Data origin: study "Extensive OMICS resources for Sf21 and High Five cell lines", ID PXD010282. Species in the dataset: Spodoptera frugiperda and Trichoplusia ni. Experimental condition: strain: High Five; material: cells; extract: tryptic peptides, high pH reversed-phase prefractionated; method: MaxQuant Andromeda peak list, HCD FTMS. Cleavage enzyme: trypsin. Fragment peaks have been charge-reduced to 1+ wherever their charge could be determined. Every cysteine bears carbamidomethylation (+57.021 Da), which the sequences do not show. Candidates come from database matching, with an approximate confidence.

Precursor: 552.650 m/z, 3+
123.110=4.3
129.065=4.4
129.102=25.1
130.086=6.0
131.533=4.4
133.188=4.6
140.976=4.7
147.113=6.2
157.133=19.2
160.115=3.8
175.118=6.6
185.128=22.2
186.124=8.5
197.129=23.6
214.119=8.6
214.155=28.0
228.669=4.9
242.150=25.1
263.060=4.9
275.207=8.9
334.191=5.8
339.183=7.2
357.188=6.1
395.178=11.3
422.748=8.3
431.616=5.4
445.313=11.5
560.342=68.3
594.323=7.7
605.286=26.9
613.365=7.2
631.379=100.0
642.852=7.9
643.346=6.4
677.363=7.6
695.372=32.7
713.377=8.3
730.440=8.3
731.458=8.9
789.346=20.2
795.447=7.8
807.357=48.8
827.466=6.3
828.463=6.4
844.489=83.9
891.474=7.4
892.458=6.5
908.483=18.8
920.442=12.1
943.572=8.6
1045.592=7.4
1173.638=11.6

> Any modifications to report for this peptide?
Yes, the peptide bears deamidation on N11.

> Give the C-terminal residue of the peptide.
Lysine, i.e. K.

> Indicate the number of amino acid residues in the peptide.
Peptide length = 15 residues.

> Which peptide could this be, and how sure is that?
QILQETVNVAN[+0.9840]GLKK - 99%

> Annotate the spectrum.
129.102 is y(1)-H2O, 130.086 is y(1)-NH3, 147.113 is y(1), 186.124 is VN-CO internal, 214.119 is VN internal, 214.155 is a(2), 242.150 is b(2), 275.207 is y(2), 422.748 is y(8)^2+, 445.313 is y(4), 560.342 is y(5), 594.323 is b(5)-H2O, 631.379 is y(6), 642.852 is y(12)-NH3^2+, 695.372 is b(6)-H2O, 713.377 is b(6), 730.440 is y(7), 827.466 is y(8)-NH3, 828.463 is y(8)-NH3 13C, 844.489 is y(8), 908.483 is b(8)-H2O, 1173.638 is y(11)

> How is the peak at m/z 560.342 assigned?
Peak at m/z 560.342, assigned y(5): the last 5 residues (NGLKK), charge 1+.

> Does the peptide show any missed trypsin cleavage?
Missed cleavage count: 1; located after K14.

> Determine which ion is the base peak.
You are looking at y(6) at m/z 631.379, which corresponds to the last 6 residues (ANGLKK), charge 1+.

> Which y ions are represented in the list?
y1, y2, y4, y5, y6, y7, y8 and y11.